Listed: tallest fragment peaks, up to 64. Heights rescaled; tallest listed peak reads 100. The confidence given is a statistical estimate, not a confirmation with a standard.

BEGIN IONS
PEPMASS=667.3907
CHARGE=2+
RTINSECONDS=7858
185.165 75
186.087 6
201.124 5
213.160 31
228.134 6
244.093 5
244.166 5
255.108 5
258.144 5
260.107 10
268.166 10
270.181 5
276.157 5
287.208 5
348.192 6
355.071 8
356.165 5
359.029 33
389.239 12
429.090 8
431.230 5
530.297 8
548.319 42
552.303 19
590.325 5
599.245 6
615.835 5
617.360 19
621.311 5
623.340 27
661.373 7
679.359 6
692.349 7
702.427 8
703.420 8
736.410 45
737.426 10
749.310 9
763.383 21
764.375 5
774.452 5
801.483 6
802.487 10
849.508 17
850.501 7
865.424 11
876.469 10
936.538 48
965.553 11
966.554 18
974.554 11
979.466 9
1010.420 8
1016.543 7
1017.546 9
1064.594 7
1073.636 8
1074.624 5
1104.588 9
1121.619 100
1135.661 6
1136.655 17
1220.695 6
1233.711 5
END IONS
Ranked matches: {"LVGQSIIAYLQ(deam)K": "99%"}
Molecular formula: C62H104N14O18
Monoisotopic mass: 1332.7653 Da
Protein: Coatomer subunit alpha (COPA, P53621)
Position in protein: 620-631
Neutral mass: 1332.767 Da
Peak identities: 1121.62: y10, 185.17: a2, 936.54: y8, 213.16: b2, 623.34: y5, 552.30: y4, 849.51: y7, 389.24: y3, 1104.59: y10-NH3, 1064.59: y9, 1220.70: y11, 186.09: int. GQ, 348.19: int. IAY, 270.18: b3, 258.14: y2-H2O, 276.16: y2, 201.12: int. SI

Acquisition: Biological source: Homo sapiens. The sample: run type: fraction series; material: cell lysate tryptic digest; method: 2D SCX-RP UHPLC-MS/MS, long gradients; fraction: SCX 20 mM salt step. Enzyme used for proteolysis: trypsin. The peptide ions were fragmented by HCD.